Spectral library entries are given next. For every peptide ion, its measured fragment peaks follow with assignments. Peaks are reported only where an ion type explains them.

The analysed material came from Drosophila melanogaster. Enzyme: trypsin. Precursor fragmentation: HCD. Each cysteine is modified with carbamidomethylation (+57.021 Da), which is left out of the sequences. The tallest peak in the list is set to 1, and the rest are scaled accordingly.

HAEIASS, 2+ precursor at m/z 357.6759
{106.051, 0.637} y1+
{110.072, 1.000} imm(H)
{175.072, 0.220} y2-H2O+
{181.109, 0.187} a2+
{193.083, 0.318} y2+
{209.104, 0.711} b2+
{246.110, 0.074} y3-H2O+
{320.136, 0.434} b3-H2O+
{338.147, 0.600} b3+
{423.237, 0.199} a4+
{451.232, 0.670} b4+
{494.275, 0.112} a5+
{522.268, 0.236} b5+
P(correct): 95%

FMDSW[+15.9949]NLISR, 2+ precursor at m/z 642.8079
{120.081, 0.875} imm(F)
{159.092, 0.348} imm(W)
{175.119, 0.171} y1+
{200.140, 0.126} internal-NL-CO
{228.135, 0.158} internal-NL
{251.122, 0.640} a2+
{262.152, 0.182} y2+
{279.117, 0.090} b2+
{375.236, 0.147} y3+
{394.145, 0.068} b3+
{488.320, 0.078} y4+
{602.364, 0.178} y5+
{804.440, 0.164} y6+
{891.472, 0.454} y7+
{1006.500, 1.000} y8+
{1137.535, 0.112} y9+
P(correct): 90%